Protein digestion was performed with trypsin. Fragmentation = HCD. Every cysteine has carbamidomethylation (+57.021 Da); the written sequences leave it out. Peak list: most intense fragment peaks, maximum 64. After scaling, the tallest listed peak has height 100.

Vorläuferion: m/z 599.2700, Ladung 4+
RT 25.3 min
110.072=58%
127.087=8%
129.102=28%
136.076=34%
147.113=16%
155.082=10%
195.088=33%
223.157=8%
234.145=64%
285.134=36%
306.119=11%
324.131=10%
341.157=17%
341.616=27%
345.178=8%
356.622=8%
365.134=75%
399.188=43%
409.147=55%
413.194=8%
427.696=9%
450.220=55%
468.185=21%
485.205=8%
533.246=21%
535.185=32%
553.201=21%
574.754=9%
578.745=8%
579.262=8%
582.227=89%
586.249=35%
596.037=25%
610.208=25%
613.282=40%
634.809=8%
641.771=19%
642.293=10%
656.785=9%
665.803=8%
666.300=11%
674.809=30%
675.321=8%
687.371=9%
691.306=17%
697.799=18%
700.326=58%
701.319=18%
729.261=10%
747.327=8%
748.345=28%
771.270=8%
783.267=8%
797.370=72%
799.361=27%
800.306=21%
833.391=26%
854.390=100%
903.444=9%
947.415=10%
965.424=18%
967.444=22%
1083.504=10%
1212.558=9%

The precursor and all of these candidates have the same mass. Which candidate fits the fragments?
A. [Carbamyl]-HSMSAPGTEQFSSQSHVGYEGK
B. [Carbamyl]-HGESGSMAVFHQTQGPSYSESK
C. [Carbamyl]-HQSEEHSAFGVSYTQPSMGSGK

(B)

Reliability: very high, 99%
Peak identities:
- imm. H, 110.072
- int. GP-CO, 127.087
- y1-H2O, 129.102
- imm. Y, 136.076
- y1, 147.113
- int. GP, 155.082
- y2, 234.145
- int. FH, 285.134
- y3-H2O, 345.178
- b7²⁺, 365.134
- y7²⁺, 399.188
- int. FHQ, 413.194
- y8²⁺, 427.696
- y4, 450.220
- y10-H2O²⁺, 533.246
- y5, 613.282
- y12-H2O²⁺, 665.803
- y12-NH3²⁺, 666.300
- y12²⁺, 674.809
- b13-H2O²⁺, 697.799
- b7, 729.261
- y13²⁺, 748.345
- y7, 797.370
- b8, 800.306
- y15²⁺, 833.391
- y8, 854.390
- y9-NH3, 965.424
- y10, 1083.504